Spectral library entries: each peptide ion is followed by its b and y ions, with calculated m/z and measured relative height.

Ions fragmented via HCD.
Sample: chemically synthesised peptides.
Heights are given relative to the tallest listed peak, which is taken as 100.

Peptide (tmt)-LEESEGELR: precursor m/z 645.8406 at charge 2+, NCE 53
175.119|100 = y1
288.203|52 = y2
472.297|35 = b2
343.254|33 = b1
601.339|26 = b3
688.371|12 = b4
474.267|11 = y4
817.414|5 = b5
690.342|4 = y6
874.436|3 = b6
417.246|1 = y3
948.427|1 = y8

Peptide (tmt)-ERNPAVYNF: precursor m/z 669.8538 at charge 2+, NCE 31
587.314|100 = b8++
448.761|70 = b6++
530.293|68 = b7++
399.227|49 = b5++
896.515|47 = b6
1059.578|20 = b7
280.129|19 = y2
797.447|19 = b5
629.357|16 = b3
515.314|9 = b2
443.193|8 = y3
166.086|7 = y1
710.351|7 = y6
980.495|6 = y8
1173.621|6 = b8
359.213|5 = b1
363.708|4 = b4++
542.261|1 = y4

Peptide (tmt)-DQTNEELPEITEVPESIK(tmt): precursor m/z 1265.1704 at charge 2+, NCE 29
802.487|100 = y5
1059.516|89 = b7
1470.825|63 = y11
946.432|42 = b6
1727.854|34 = b13
376.276|25 = y1
1131.646|22 = y8
1398.695|17 = b10
576.392|15 = y3
901.556|15 = y6
1628.785|14 = b12
817.389|13 = b5
1285.611|13 = b9
345.197|10 = b1
1583.909|10 = y12
1244.730|9 = y9
688.346|7 = b4
1030.598|7 = y7
473.256|5 = b2
489.360|5 = y2
574.303|5 = b3
1499.743|4 = b11
1712.952|4 = y13
1373.773|3 = y10
1953.949|3 = b15
1156.568|2 = b8
1841.995|2 = y14
1956.037|2 = y15
705.434|1 = y4

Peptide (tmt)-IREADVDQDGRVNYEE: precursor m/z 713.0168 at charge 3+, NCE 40
407.735|100 = b5++
514.782|67 = b7++
866.400|21 = y7
636.325|12 = b9++
250.181|9 = b2++
814.462|9 = b5
1109.486|9 = y9
314.703|8 = b3++
148.060|7 = y1
578.812|7 = b8++
981.427|7 = y8
343.254|5 = b1
457.269|5 = b6++
350.221|4 = b4++
1028.557|4 = b7
664.836|3 = b10++
1224.513|3 = y10
913.530|2 = b6
1323.581|2 = y11
277.103|1 = y2
499.355|1 = b2
699.435|1 = b4
742.886|1 = b11++
849.442|1 = b13++